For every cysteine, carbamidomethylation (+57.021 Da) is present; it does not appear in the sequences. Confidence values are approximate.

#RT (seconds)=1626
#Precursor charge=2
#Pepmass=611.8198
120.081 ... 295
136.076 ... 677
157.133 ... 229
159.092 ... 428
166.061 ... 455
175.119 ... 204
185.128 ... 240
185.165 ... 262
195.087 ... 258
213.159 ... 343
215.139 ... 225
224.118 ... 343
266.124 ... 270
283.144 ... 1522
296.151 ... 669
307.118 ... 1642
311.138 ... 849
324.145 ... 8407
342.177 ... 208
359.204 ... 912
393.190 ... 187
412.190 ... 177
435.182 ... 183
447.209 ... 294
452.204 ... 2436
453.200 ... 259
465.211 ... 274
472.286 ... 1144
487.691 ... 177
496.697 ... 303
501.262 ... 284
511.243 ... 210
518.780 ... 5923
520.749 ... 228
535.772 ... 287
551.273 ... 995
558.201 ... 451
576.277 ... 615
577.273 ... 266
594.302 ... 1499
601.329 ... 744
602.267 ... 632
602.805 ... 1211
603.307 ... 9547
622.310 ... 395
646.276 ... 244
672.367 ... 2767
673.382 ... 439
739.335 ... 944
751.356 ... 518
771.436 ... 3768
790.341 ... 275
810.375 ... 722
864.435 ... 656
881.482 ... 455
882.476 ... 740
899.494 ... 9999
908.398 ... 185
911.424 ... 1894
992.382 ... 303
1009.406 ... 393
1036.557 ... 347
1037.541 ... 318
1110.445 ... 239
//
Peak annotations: 175.119 [y1 +R], 359.204 [y3 +PS], 472.286 [y4 +L], 601.329 [y5 +E], 672.367 [y6 +A], 771.436 [y7 +V], 899.494 [y8 +Q], 1036.557 [y9 +H], 518.780 [y9²⁺], 324.145 [b2 +WH], 452.204 [b3 +Q], 551.273 [b4 +V], 622.310 [b5 +A], 751.356 [b6 +E], 864.435 [b7 +L], 342.177 [y3-NH3], 881.482 [y8-H2O], 882.476 [y8-NH3], 435.182 [b3-NH3], 296.151 [a2], 603.307 [p-NH3²⁺], 266.124 [int. HQ], 159.092 [immonium W]
Peptide matches:
1. WHQVAELPSR (firm, 99%)
Calculated monoisotopic mass: 1221.6255 Da | Mass error: -0.3 ppm | Share of listed intensity explained: 71% | Bonds covered: 8 of 9 | Neutral mass: 1221.625 Da
Looks chimeric with: YFTAYTENGR (2+), giving 311.138 [b2], 576.277 [y5], 739.335 [y6], 810.375 [y7], 911.424 [y8]

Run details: The sample: run type: standard. Fragmentation used: HCD. Origin: chemical peptide synthesis.